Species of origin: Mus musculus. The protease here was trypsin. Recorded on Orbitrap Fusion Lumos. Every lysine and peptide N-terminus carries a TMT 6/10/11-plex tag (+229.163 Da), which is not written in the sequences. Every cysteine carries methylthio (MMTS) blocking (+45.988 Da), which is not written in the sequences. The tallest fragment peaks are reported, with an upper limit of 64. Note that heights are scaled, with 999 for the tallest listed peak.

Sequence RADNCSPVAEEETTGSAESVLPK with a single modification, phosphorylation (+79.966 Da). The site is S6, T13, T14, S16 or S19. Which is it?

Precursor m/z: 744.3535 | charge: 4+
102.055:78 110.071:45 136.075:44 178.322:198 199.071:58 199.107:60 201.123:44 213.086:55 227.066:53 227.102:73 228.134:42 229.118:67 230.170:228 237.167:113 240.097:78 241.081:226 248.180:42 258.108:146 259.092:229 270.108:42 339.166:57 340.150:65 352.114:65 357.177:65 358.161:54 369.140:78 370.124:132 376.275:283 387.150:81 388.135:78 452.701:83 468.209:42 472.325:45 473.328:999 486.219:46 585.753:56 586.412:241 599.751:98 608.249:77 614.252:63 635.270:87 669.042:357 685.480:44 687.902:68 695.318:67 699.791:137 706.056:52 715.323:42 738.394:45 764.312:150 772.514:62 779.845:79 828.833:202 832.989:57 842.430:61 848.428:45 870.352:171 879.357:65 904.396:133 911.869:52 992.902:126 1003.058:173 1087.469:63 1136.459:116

The signal assigned to b10^2+ at 699.791, b11^2+ at 764.312 and b12^2+ at 828.833 is compatible with S6 and not with T13. Agreement with b10^2+ at 699.791, b11^2+ at 764.312 and b12^2+ at 828.833 is found for S6 but not for T14. Fits S6, not S16: b10^2+ at 699.791, b11^2+ at 764.312 and b12^2+ at 828.833. The modification is located at S6, i.e. RADNCS[+79.9663]PVAEEETTGSAESVLPK.

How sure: secure
Matched peaks: y1 at 376.28, y2 at 473.33, y2^2+ at 237.17, y3 at 586.41, y4 at 685.48, y5 at 772.51, b8^2+ at 599.75, b9^2+ at 635.27, b10^2+ at 699.79, b11^2+ at 764.31, b12^2+ at 828.83, b13^2+ at 879.36, b6-98 at 904.40, b6-98^2+ at 452.70, b11-98^2+ at 715.32, b12-98^2+ at 779.85, b13-18^2+ at 870.35, b16-18^2+ at 992.90, b19-18^2+ at 1136.46, int(EE-18) at 241.08, int(EE) at 259.09, int(EEE-18) at 370.12, int(EEE) at 388.14, E immonium at 102.06, cleaved tag at 230.17